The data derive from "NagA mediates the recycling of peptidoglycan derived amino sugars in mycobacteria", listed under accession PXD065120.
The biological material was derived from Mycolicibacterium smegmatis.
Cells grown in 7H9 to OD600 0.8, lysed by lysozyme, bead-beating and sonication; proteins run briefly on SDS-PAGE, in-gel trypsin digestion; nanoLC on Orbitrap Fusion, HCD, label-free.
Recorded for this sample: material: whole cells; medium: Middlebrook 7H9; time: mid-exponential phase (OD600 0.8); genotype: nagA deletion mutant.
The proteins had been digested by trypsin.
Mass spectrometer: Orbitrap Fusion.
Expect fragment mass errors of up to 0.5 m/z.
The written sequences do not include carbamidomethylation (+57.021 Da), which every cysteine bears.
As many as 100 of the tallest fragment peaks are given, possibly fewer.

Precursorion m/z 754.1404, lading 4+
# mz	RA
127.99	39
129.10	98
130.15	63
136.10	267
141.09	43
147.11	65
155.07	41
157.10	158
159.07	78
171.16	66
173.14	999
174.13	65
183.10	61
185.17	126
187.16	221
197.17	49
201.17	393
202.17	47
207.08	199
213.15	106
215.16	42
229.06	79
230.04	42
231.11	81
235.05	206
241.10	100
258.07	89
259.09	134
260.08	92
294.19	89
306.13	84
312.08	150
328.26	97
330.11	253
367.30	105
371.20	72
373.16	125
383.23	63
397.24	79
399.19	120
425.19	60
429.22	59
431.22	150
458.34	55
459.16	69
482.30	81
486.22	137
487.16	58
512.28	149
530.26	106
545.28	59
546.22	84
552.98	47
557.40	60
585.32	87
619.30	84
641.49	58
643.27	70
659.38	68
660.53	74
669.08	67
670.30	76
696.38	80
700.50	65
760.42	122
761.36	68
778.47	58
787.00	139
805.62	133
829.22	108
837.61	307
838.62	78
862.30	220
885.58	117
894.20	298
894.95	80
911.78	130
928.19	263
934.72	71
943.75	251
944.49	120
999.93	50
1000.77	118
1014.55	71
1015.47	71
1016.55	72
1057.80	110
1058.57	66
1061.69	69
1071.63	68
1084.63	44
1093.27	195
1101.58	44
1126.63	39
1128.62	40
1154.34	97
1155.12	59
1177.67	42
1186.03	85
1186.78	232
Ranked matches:
1. TVEEAIGEADIVITATGNKDIITLDHM[+15.9949]K	near certain, 99%
Mods: oxidation on M27
Calculated mass: 3012.5325 Da
Mass error: -0.0 ppm
Matched intensity: 41%
Bond coverage: 21 of 27
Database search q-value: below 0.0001
Observed mass: 3012.532 Da
Order not shown by the fragments: T1-V2, A15-K19
Ions assigned: 129.10 -> y1-H2O, 147.11 -> y1, 173.14 -> a2, 183.10 -> b2-H2O, 201.17 -> b2, 294.19 -> y2, 312.08 -> b3-H2O, 330.11 -> b3, 431.22 -> y3, 459.16 -> b4, 512.28 -> b5-H2O, 530.26 -> b5, 546.22 -> y4, 643.27 -> b6, 659.38 -> y5, 700.50 -> b7, 760.42 -> y6, 761.36 -> y6 isotope, 787.00 -> y14++, 837.61 -> y15++, 894.20 -> y16++, 943.75 -> y17++, 1014.55 -> b20++, 1015.47 -> b10, 1057.80 -> y19++, 1093.27 -> y20++, 1101.58 -> y9, 1128.62 -> b11, 1186.03 -> y22++